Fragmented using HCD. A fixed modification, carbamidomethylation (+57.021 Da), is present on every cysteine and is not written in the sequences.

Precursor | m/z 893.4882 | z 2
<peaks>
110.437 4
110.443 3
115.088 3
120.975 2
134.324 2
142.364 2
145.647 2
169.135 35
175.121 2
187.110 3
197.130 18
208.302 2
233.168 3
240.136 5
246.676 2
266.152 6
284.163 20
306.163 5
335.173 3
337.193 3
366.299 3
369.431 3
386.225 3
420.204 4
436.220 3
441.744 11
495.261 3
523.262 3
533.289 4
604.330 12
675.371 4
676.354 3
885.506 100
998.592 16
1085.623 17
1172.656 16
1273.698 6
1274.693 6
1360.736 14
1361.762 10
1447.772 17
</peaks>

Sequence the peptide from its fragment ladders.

The neutral mass calculated from the precursor m/z 893.4882 and charge 2+ is 1784.962 Da.

The y series is read from the C-terminus and starts from water plus a proton (19.018):
y1 175.121: +156.103 = R
y2 306.163: +131.042 = M
y3 420.204: +114.041 = N
y4 533.289: +113.085 = L/I
y5 604.330: +71.041 = A
y6 675.371: +71.041 = A
y8 885.506: +210.135 = tentatively L/I + P, order unknown
y9 998.592: +113.086 = L/I
y10 1085.623: +87.031 = S
y11 1172.656: +87.033 = S
y12 1273.698: +101.042 = T
y13 1360.736: +87.038 = S
y14 1447.772: +87.036 = S
Remainder from the last y ion to MH+: 338.20 = a gap that this step does not resolve

Putting the steps together: {338.20}SSTSSL{210.135}AALNMR. This is not a full sequence. L is written for L/I.

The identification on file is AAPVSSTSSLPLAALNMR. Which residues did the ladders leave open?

338.20: AAPV, 338.195 by calculation
210.135: PL, 210.137 by calculation
Total: 1784.945 Da calculated, 1784.962 Da from the precursor.

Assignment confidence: very high, 99%
Interpreted peaks: 885.506 is y8, 169.135 is internal PV-CO, 284.163 is internal PVS, 197.130 is internal PV, 1085.623 is y10, 1447.772 is y14, 998.592 is y9, 1172.656 is y11, 1360.736 is y13, 604.330 is y5, 266.152 is internal PVS-H2O, 1274.693 is y12 isotope, 1273.698 is y12, 240.136 is b3, 306.163 is y2, 420.204 is y3, 675.371 is y6, 533.289 is y4, 495.261 is b6-H2O, 187.110 is internal VS, 115.088 is a2, 175.121 is y1